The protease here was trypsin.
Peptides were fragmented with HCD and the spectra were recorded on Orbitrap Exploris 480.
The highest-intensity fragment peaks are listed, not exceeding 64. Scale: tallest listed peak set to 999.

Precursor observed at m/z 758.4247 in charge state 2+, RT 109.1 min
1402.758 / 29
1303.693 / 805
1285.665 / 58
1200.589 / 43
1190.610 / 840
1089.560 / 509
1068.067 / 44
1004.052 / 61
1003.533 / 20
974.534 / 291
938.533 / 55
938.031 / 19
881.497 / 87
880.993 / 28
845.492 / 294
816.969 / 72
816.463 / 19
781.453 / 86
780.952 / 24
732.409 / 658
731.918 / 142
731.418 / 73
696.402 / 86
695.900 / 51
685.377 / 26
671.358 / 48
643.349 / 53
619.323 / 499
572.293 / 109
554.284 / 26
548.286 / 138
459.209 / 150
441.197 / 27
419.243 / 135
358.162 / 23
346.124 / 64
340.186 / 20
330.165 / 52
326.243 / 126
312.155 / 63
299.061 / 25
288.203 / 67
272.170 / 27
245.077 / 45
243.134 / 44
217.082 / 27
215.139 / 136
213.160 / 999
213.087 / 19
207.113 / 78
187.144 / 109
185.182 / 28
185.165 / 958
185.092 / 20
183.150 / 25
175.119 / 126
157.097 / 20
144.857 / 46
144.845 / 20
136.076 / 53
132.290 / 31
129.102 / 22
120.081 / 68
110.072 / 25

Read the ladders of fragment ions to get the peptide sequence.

The precursor ion (m/z 758.4247, charge 2+) has a neutral mass of 1514.835 Da.

y ladder from the C-terminus, baseline water + proton = 19.018:
y1 175.119: +156.101 = R
y2 288.203: +113.084 = L/I
y3 419.243: +131.040 = M
y4 548.286: +129.043 = E
y5 619.323: +71.037 = A
y6 732.409: +113.086 = L/I
y7 845.492: +113.083 = L/I
y8 974.534: +129.042 = E
y9 1089.560: +115.026 = D
y10 1190.610: +101.050 = T
y11 1303.693: +113.083 = L/I
y12 1402.758: +99.065 = V
MH+ minus the last y ion: 113.08 = L/I

We read the b series from the N-terminus, starting from a proton (1.007):
b2 213.160: +212.153 = possibly L/I + V (order not shown)
b3 326.243: +113.083 = L/I
b? 671.358: +345.115 = a gap of unknown composition

Sequence matched: LVLTDELIAEMLR (theoretical mass 1514.838 Da). The ladders do not distinguish L from I.

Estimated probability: 0.99
Labelled peaks: y1 (175.119); a2 (185.165); int LT-CO (187.144); b2 (213.160); int LT (215.139); int TD (217.082); int EL (243.134); int DE (245.077); y2 (288.203); int LTD-H2O (312.155); b3 (326.243); int LTD (330.165); int TDE (346.124); int DEL (358.162); y3 (419.243); int LTDE (459.209); y4 (548.286); y5 (619.323); y11-H2O(2+) (643.349); b6 (671.358); y6 (732.409); y7 (845.492); y8 (974.534); y9 (1089.560); y10 (1190.610); y11 (1303.693); y12 (1402.758)